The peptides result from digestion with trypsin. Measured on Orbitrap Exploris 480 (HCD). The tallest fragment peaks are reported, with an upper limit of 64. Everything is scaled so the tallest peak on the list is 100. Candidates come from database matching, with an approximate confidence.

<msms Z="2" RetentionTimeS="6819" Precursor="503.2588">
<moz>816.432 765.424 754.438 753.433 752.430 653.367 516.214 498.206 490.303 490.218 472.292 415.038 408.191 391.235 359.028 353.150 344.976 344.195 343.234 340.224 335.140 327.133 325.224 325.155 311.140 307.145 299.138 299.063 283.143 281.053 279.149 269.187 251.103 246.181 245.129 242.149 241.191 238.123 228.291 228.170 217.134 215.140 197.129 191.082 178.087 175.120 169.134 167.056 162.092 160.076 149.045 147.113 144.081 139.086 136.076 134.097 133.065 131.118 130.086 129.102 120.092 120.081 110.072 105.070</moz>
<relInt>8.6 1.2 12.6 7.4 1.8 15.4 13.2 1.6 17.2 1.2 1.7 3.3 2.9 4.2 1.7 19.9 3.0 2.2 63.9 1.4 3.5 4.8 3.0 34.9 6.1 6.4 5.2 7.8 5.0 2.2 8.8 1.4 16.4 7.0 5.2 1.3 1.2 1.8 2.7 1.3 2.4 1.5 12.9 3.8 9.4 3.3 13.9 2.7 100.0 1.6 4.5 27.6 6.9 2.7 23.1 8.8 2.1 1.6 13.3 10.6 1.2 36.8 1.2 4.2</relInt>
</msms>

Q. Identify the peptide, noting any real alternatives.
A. (+42.01)-FYYFPVK
Conf.: high, 90%

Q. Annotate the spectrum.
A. 147.113: y1; 246.181: y2; 343.234: y3; 490.303: y4; 653.367: y5; 816.432: y6; 353.150: b2; 516.214: b3; 129.102: y1-18; 130.086: y1-17; 228.170: y2-18; 325.224: y3-18; 472.292: y4-18; 335.140: b2-18; 498.206: b3-18; 162.092: a1; 325.155: a2; 169.134: int(PV-28); 197.129: int(PV); 217.134: int(FP-28); 245.129: int(FP); 283.143: int(YF-28); 299.138: int(YY-28); 311.140: int(YF); 327.133: int(YY); 344.195: int(FPV); 408.191: int(YFP); 120.081: imm. F; 136.076: imm. Y

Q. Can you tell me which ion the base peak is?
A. It is a1 at m/z 162.092: the first residue (F), charge 1+, minus CO.

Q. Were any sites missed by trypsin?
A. Missed sites: 0.